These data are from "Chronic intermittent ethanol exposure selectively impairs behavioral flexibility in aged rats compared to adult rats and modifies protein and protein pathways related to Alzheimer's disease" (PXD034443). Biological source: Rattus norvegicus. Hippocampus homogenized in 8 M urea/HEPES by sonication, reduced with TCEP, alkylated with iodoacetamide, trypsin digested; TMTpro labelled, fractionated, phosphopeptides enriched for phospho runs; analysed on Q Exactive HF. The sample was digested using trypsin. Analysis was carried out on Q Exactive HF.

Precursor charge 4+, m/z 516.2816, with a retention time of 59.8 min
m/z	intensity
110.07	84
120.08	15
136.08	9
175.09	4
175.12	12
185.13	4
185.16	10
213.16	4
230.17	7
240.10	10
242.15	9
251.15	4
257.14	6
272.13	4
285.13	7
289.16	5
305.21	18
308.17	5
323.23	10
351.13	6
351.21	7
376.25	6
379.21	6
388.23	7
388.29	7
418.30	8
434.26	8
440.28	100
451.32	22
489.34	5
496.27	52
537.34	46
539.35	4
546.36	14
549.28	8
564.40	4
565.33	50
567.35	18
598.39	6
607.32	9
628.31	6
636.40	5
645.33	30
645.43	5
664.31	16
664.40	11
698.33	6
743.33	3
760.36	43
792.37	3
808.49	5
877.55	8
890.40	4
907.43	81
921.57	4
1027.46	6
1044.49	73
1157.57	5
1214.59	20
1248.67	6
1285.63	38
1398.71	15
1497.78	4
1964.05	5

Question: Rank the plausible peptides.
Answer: [+304.2071]-PYVIAGLHFDQEVNR
Chance of being right: 99%
Also possible: n/a

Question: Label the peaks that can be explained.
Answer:
110.07: Imm-H
120.08: Imm-F
136.08: Imm-Y
175.12: y(1)+
185.13: internal-IA
185.16: internal-VI-CO
213.16: internal-VI
242.15: internal-IAG
251.15: internal-LH
257.14: internal-HF-CO
272.13: y(2)-NH3+
285.13: internal-HF
289.16: y(2)+
305.21: intact tag
308.17: internal-GLH
379.21: internal-AGLH
388.23: y(3)+
537.34: a(2)+
565.33: b(2)+
628.31: y(5)-NH3+
636.40: a(3)+
645.33: y(5)+
664.40: b(3)+
743.33: y(6)-NH3+
760.36: y(6)+
890.40: y(7)-NH3+
907.43: y(7)+
1027.46: y(8)-NH3+
1044.49: y(8)+
1157.57: y(9)+
1214.59: y(10)+
1285.63: y(11)+
1398.71: y(12)+
1497.78: y(13)+